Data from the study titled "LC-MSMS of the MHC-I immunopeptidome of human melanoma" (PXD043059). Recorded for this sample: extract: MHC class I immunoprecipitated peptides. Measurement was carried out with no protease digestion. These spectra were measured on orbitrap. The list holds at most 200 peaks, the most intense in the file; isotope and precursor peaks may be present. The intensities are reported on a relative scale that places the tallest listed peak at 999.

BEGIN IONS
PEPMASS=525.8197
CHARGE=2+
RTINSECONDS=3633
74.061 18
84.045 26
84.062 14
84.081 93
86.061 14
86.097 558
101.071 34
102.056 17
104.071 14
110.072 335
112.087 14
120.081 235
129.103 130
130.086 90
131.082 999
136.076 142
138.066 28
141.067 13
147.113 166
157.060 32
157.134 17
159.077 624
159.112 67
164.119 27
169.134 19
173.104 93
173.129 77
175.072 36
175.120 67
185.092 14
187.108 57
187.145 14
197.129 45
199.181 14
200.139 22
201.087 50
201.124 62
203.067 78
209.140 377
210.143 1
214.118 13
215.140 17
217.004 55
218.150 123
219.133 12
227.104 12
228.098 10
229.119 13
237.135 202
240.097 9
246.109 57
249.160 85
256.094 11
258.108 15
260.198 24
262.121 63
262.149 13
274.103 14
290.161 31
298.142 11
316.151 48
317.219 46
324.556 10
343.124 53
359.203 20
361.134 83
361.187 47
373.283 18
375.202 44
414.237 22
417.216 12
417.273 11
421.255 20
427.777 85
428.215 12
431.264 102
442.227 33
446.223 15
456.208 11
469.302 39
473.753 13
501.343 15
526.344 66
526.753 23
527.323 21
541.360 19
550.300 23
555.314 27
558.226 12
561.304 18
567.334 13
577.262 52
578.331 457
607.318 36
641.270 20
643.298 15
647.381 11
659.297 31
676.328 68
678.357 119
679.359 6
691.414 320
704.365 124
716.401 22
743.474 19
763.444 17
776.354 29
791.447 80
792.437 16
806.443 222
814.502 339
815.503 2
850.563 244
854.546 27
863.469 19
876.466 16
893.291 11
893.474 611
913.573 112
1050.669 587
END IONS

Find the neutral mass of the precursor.
Taking the proton mass 1.00728 off the m/z and then multiplying by 2 gives 1049.625 Da.

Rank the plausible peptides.
HVAIEQLLK
Confidence: confident

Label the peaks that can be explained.
86.097 (immonium L/I) | 209.140 (a2) | 814.502 (y7) | 110.072 (immonium H) | 237.135 (b2) | 147.113 (y1) | 129.103 (y1-H2O) | 678.357 (b6) | 913.573 (y8) | 84.081 (immonium K-NH3) | 130.086 (y1-NH3) | 791.447 (b7) | 101.071 (immonium Q) | 290.161 (b3-H2O) | 84.045 (immonium E-H2O) | 260.198 (y2) | 550.300 (b5) | 421.255 (b4) | 743.474 (y6) | 373.283 (y3) | 102.056 (immonium E) | 763.444 (a7) | 501.343 (y4) | 679.359 (b6 M+1) | 815.503 (y7 M+1) | 210.143 (a2 M+1)
Likely interfering peptide: SASDIFNVAK (2+, m/z 526.27): 159.077 (b2) | 218.150 (y2) | 246.109 (b3) | 317.219 (y3) | 361.134 (b4) | 431.264 (y4) | 578.331 (y5) | 691.414 (y6) | 806.443 (y7) | 893.474 (y8)